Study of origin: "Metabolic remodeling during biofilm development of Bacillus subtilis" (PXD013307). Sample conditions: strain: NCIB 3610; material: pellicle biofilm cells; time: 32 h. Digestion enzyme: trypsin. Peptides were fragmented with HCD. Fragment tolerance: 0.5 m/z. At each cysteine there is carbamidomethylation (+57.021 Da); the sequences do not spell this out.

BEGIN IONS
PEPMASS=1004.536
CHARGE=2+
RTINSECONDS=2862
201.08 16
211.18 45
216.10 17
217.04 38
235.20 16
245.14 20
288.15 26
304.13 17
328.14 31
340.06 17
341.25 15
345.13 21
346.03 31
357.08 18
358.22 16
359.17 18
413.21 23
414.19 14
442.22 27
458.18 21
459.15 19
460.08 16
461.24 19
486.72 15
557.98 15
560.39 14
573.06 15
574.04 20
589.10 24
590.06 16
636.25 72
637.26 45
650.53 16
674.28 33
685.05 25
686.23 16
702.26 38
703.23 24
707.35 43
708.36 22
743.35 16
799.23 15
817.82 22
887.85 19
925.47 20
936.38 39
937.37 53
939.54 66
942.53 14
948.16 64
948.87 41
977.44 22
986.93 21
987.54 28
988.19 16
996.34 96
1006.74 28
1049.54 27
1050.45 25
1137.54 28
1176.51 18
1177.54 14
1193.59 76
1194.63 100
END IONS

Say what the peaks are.
y2 288.15
y5 636.25
y6 707.35
y8 936.38
y9 1049.54
y11 1193.59
y17++ 948.16
b2 211.18
b6 702.26
b3-H2O 340.06
a6 674.28
y6 isotope 708.36

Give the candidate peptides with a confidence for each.
- IPFTNELGSLTQAPNHLR, very strong

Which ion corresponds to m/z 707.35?
It is y6 at m/z 707.35: the last 6 residues (APNHLR), charge 1+.